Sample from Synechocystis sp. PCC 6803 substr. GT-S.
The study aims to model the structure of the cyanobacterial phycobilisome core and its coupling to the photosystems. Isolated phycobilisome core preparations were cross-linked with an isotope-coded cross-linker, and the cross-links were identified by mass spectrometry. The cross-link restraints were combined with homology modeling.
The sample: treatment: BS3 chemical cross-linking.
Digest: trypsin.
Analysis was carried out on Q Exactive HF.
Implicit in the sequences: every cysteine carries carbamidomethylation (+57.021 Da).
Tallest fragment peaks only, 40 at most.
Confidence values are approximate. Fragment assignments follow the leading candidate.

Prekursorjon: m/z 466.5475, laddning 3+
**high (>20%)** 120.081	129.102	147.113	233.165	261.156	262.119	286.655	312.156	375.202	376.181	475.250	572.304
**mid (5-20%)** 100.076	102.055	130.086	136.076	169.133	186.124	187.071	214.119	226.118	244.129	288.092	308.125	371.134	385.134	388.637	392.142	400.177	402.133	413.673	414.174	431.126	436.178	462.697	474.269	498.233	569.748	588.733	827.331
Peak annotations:
ion	m/z
immonium F	120.08
y1-H2O	129.10
y1-NH3	130.09
y1	147.11
int. NV-CO	186.12
int. NV	214.12
a2	233.17
y2-NH3	244.13
b2	261.16
int. FN	262.12
y5++	286.66
int. PVD	312.16
b3	375.20
y3	376.18
b4	474.27
y4	475.25
y5	572.30
What it could be: {"IFNVLGEPVDNK + an iron(III) ion in place of three protons (+52.911 Da) (site open)": 0.90}
Source protein: ATP synthase subunit beta (atpD, P26527); Position in protein: 100-111; Observed mass: 1396.621 Da